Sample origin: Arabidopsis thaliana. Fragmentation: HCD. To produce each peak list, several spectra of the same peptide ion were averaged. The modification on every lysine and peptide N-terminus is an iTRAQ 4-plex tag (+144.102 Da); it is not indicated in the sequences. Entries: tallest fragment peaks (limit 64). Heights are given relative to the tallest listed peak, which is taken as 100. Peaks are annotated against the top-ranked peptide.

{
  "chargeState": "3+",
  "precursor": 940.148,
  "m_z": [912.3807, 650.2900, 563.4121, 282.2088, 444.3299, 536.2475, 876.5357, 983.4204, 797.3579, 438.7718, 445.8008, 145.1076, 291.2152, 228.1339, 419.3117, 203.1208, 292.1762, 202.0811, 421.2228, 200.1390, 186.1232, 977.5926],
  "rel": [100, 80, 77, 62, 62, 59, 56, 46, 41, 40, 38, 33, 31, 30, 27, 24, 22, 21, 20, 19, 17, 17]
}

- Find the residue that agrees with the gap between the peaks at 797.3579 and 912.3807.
  The interval measures 115.0228 and matches aspartate (D), residue mass 115.0269.

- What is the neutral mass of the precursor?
  2817.422 Da, i.e. (m/z − 1.00728) × 3.

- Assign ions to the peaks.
  291.22 y1 +K | 563.41 y2 +K | 282.21 y2++ | 876.54 y5 +PTD | 438.77 y5++ | 977.59 y6 +T | 292.18 b1 +F | 421.22 b2 +E | 536.25 b3 +D | 650.29 b4 +N | 797.36 b5 +F | 912.38 b6 +D | 983.42 b7 +A | 200.14 internal-NL-CO | 202.08 internal-SN | 228.13 internal-NL | 145.11 tag ion

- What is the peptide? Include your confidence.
  FEDNFDATSNLNVMVTPTDKK
Reliability: 99%
Other contenders: -